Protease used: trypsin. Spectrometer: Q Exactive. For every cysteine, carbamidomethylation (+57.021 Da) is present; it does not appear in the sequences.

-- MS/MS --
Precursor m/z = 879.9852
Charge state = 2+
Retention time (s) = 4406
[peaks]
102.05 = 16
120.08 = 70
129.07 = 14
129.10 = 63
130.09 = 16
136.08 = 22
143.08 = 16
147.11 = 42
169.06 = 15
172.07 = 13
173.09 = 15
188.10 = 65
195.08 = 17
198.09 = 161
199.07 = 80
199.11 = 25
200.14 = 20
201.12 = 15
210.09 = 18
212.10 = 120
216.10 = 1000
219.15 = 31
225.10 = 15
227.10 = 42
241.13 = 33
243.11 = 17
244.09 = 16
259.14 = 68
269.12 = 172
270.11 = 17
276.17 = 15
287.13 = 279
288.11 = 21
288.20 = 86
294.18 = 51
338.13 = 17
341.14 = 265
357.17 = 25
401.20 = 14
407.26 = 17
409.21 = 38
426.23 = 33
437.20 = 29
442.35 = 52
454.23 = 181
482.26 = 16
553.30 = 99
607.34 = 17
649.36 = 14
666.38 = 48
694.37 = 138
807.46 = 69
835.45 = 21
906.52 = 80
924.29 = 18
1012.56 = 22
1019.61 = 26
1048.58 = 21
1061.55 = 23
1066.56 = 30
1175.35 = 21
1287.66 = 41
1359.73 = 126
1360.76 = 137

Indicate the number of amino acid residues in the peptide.
16 amino acid residues.

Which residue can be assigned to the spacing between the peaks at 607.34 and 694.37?
The gap amounts to 87.03; the matching residue is serine (S) at residue mass 87.03.

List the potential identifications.
  NTALPNEIVISEALFK (confidence 0.99)

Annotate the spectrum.
147.11	y1
294.18	y2
407.26	y3
607.34	y5
694.37	y6
807.46	y7
906.52	y8
1019.61	y9
1359.73	y12
216.10	b2
287.13	b3
129.10	y1-H2O
130.09	y1-NH3
276.17	y2-H2O
198.09	b2-H2O
199.07	b2-NH3
269.12	b3-H2O
270.11	b3-NH3
188.10	a2
259.14	a3
173.09	internal TA
201.12	internal IS
212.10	internal PN
244.09	internal NE
341.14	internal PNE
357.17	internal NEI
401.20	internal ISEA
454.23	internal LPNE
553.30	internal PNEIV
666.38	internal PNEIVI
102.05	imm(E)
120.08	imm(F)

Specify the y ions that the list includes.
y1, y2, y3, y5, y6, y7, y8, y9 and y12.

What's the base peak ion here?
Identity of m/z 216.10: b2 - the first 2 residues (NT), charge 1+.

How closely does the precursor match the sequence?
Calculated m/z 879.9855 implies an error of -0.3 ppm.